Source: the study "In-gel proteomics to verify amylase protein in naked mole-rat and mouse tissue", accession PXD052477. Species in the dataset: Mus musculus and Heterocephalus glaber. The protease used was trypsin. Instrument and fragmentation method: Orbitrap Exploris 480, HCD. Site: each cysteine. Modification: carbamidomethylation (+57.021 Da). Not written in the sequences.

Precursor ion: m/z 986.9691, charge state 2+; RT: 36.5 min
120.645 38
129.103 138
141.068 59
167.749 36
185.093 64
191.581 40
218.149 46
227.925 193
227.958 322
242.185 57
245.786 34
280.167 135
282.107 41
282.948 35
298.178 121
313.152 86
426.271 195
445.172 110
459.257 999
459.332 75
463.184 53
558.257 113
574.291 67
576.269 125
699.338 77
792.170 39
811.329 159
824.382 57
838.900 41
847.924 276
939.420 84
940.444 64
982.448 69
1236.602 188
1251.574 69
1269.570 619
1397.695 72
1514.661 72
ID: YDPSLKPW[+3.9949]SASYDPGSAK
Estimated confidence: 90%
Alternative assignments: none
PTMs: oxidation to kynurenine on W8
Calculated monoisotopic mass: 1971.9214 Da
Backbone bonds with an ion: 10 of 17
Observed mass: 1971.924 Da
Labelled peaks:
218.149,y2
459.257,y5
574.291,y6
824.382,y8
982.448,y10
1269.570,y12
1397.695,y13
699.338,y13++
847.924,y16++
463.184,b4
576.269,b5
1236.602,b11
1514.661,b13
129.103,y1-H2O
1251.574,y12-H2O
445.172,b4-H2O
558.257,b5-H2O
185.093,PS internal
242.185,LK internal
280.167,PSL-H2O internal
298.178,PSL internal
313.152,PGSA internal
426.271,PSLK internal